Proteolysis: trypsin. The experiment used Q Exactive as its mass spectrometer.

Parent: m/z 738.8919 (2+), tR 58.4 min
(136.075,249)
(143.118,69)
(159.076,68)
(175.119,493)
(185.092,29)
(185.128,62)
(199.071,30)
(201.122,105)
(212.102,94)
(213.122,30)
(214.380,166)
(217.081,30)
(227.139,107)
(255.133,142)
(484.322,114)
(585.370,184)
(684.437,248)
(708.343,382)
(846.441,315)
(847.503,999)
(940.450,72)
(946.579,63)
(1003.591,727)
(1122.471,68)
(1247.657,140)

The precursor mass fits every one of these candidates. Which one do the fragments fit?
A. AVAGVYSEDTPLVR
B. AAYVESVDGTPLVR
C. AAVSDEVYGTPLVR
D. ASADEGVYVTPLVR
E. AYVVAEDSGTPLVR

D
b and y ions that find a matching peak: 3 for A, 3 for B, 3 for C, 8 for D and 3 for E.

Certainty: confident
Peaks accounted for: 175.119 -> y1 | 484.322 -> y4 | 585.370 -> y5 | 684.437 -> y6 | 847.503 -> y7 | 1003.591 -> y9 | 1247.657 -> y11 | 159.076 -> b2 | 212.102 -> b3-H2O | 201.122 -> internal VT | 136.075 -> immonium Y